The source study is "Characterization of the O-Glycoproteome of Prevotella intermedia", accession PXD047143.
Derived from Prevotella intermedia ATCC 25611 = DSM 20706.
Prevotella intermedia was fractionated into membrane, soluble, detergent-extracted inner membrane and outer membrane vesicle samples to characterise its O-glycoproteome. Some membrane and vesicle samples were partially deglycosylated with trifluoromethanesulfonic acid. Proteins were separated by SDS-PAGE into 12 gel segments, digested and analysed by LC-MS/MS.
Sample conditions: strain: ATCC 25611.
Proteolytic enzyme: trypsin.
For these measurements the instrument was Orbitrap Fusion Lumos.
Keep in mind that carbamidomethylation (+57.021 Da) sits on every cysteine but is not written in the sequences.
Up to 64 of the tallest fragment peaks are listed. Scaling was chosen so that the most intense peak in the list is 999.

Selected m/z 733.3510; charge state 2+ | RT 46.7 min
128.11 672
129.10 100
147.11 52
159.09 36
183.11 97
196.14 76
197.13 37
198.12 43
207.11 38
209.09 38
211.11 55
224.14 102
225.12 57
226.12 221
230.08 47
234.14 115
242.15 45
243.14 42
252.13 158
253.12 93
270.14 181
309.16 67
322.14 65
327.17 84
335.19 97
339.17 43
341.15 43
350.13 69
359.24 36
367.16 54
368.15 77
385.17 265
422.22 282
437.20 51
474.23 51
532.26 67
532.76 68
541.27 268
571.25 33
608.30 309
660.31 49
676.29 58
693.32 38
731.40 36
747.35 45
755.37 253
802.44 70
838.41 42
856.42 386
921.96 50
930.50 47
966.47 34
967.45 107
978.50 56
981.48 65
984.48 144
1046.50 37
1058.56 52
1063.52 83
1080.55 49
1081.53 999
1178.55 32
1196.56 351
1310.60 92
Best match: [Acetyl]-INDPQTFWSTSK, probability 0.40 / none of these, probability 0.60
Fragment assignments: 128.11 = a_1 | 129.10 = y_1-H2O | 147.11 = y_1 | 159.09 = imm(W) | 198.12 = internal PQ-CO | 226.12 = internal PQ | 230.08 = internal ND | 234.14 = y_2 | 242.15 = a_2 | 252.13 = b_2-H2O | 253.12 = b_2-NH3 | 270.14 = b_2 | 309.16 = internal PQT-H2O | 327.17 = internal PQT | 335.19 = y_3 | 341.15 = internal DPQ | 367.16 = b_3-H2O | 368.15 = b_3-NH3 | 385.17 = b_3 | 422.22 = y_4 | 474.23 = internal PQTF | 532.26 = y_9-H2O++ | 532.76 = y_9-NH3++ | 541.27 = y_9++ | 608.30 = y_5 | 660.31 = internal PQTFW | 693.32 = b_6-H2O | 747.35 = internal PQTFWS | 755.37 = y_6 | 838.41 = y_7-H2O | 856.42 = y_7 | 966.47 = y_8-H2O | 967.45 = y_8-NH3 | 984.48 = y_8 | 1063.52 = y_9-H2O | 1081.53 = y_9 | 1178.55 = y_10-H2O | 1196.56 = y_10 | 1310.60 = y_11